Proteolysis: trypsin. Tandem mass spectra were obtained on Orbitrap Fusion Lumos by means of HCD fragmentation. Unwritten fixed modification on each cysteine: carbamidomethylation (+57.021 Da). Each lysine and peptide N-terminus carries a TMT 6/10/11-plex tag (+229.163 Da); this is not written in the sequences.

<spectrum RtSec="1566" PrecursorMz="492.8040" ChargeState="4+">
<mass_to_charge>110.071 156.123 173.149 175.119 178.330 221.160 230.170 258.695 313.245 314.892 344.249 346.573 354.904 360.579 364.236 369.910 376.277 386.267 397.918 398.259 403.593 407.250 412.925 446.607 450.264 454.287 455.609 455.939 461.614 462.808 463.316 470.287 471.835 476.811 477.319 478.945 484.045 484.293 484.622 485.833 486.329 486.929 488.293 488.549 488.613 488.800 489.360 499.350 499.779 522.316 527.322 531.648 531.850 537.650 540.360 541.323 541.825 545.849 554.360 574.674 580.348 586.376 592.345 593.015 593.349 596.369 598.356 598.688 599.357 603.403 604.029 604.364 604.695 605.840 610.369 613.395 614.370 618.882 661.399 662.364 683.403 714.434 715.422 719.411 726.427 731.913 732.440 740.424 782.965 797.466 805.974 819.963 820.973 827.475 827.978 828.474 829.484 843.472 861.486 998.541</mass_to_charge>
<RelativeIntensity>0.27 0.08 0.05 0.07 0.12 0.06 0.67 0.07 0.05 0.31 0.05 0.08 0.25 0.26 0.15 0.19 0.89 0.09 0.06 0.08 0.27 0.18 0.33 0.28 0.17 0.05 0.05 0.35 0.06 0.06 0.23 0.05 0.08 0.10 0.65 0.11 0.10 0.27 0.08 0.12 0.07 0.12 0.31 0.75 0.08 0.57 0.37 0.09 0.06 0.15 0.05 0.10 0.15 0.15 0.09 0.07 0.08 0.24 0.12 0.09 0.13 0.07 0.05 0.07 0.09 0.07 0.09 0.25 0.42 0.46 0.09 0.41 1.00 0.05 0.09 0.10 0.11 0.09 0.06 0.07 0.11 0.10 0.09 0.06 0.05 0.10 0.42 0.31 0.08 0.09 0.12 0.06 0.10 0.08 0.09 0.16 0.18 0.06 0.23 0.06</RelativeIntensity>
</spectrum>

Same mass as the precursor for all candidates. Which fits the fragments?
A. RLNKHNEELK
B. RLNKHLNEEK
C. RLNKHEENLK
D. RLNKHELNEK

C fits best.

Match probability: 0.99
Fragment annotation: 110.071: imm H; 230.170: whole tag; 369.910: b5+++; 376.277: y1; 386.267: b1; 412.925: b6+++; 455.939: b7+++; 477.319: b4-NH3++; 485.833: b4++; 488.549: precursor-NH3++++; 488.800: precursor-NH3++++ 13C; 489.360: y2; 499.350: b2; 499.779: y6++; 531.648: b9+++; 545.849: b5-NH3++; 554.360: b5++; 586.376: y3-NH3; 596.369: b3-NH3; 603.403: y3; 610.369: b6-NH3++; 613.395: b3; 618.882: b6++; 683.403: b7++; 714.434: y4-H2O; 715.422: y4-NH3; 726.427: y8-H2O++; 731.913: b8-NH3++; 732.440: y4; 740.424: b8++; 782.965: y9-H2O++; 843.472: y5-H2O; 861.486: y5; 998.541: y6